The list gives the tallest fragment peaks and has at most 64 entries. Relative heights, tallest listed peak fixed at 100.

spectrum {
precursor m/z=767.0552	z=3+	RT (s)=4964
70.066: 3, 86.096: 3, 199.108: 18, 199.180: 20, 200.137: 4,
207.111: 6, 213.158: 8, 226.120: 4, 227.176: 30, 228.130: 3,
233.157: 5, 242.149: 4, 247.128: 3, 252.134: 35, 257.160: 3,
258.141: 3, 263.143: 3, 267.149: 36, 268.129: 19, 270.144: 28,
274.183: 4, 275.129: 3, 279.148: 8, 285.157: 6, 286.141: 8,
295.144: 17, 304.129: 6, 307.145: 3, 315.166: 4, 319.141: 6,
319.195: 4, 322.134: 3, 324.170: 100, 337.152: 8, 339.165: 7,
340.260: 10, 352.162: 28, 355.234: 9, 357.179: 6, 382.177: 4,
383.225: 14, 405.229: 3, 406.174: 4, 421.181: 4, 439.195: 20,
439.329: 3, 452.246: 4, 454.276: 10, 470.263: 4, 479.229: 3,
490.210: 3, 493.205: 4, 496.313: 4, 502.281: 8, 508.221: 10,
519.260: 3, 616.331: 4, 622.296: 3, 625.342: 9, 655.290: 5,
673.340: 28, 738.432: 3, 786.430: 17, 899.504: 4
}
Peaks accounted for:
70.066 P immonium
86.096 L/I immonium
252.134 int PTA-H2O
257.160 y2-NH3
270.144 int PTA
274.183 y2
285.157 int GNL
315.166 int NLS
319.141 int FGN
324.170 a2
352.162 b2
355.234 int AILG
383.225 int PTAI
405.229 y3
421.181 b3-H2O
439.195 b3
496.313 int PTAIL
502.281 y4
508.221 b4-H2O
616.331 y5
655.290 b5-H2O
673.340 y6
786.430 y7
899.504 y8
Proposed sequence: (cam)-FFSSFGNLSSPTAILGNPMVR
Confidence: 0.40
Other possibilities: another sequence or form - 0.60
Observed mass: 2298.144 Da

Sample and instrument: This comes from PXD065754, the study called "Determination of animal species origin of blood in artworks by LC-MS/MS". Sample details: extract: tryptic peptide digest. Protease for the digest: trypsin. The measurements were made on timsTOF HT.